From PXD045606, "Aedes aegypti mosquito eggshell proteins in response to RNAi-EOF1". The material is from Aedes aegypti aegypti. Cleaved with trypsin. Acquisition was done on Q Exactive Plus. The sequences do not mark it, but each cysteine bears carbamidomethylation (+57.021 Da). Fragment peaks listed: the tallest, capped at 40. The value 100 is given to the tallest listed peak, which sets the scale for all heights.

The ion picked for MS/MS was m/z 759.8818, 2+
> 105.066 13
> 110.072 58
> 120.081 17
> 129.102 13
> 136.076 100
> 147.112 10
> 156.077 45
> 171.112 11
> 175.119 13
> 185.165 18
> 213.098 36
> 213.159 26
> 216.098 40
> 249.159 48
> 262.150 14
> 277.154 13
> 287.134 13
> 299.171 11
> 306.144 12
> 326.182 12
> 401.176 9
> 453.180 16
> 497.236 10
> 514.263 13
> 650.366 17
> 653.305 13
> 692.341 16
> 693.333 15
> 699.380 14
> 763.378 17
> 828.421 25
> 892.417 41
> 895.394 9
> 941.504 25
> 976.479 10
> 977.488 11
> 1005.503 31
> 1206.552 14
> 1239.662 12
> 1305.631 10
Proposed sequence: SQANLIEAQEM[+15.9949]IR
Estimated probability: 99%
Elemental formula: C62H107N19O23S
Mass error: -1.1 ppm
Share of listed intensity explained: 34%
Precursor neutral mass: 1517.749 Da
Residues the ladder does not order: S1-Q2, Q9-I12
Explained peaks:
- y1, 175.119
- y5, 692.341
- y6, 763.378
- y7, 892.417
- y8, 1005.503
- b2, 216.098
- b3, 287.134
- b4, 401.176
- b5, 514.263
- y6-CH4SO, 699.380
- y7-CH4SO, 828.421
- y8-CH4SO, 941.504
- y11-CH4SO, 1239.662
- b5-NH3, 497.236
- ANL internal, 299.171